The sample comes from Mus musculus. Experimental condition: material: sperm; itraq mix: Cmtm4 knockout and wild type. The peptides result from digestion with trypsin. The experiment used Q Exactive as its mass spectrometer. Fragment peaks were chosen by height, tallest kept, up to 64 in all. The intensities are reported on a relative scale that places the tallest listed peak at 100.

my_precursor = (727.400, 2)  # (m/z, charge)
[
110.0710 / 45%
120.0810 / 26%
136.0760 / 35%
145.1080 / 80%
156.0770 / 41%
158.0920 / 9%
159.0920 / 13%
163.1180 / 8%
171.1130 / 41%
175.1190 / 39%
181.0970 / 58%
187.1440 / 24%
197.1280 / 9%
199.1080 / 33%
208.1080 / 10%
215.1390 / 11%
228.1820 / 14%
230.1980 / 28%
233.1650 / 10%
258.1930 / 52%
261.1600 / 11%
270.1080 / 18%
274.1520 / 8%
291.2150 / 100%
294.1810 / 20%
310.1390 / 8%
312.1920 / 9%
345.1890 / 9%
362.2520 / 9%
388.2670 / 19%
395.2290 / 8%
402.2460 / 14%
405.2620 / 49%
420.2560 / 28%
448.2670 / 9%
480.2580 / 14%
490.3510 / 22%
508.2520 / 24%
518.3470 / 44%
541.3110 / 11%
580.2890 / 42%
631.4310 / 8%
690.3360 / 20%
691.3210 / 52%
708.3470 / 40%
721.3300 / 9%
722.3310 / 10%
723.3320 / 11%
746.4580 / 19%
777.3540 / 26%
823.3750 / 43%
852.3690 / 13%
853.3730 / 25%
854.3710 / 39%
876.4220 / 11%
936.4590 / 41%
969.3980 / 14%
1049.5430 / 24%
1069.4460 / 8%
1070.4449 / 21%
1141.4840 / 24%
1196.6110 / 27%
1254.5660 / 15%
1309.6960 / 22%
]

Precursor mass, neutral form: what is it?
1452.785 Da, found by subtracting 1.00728 from the m/z and multiplying the difference by 2.

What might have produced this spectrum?
(+144.10)-LFLLDQC(+57.02)EK(+144.10) 0.99

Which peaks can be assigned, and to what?
y1 291.2150
tag ion 145.1080
y4-NH3 691.3210
b1 258.1930
b2 405.2620
b3 518.3470
y5 823.3750
y3 580.2890
y6 936.4590
y4 708.3470
a1 230.1980
y2 420.2560
y8 1196.6110
F immonium 120.0810
y7 1049.5430
a3 490.3510
y4-H2O 690.3360
b5 746.4580
y2-H2O 402.2460
int FL 261.1600
int FL-CO 233.1650
b4 631.4310

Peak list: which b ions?
b1, b2, b3, b4 and b5.

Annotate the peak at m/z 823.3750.
The signal at m/z 823.3750 corresponds to y5, namely the last 5 residues (DQCEK), charge 1+.

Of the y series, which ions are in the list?
y1, y2, y3, y4, y5, y6, y7 and y8.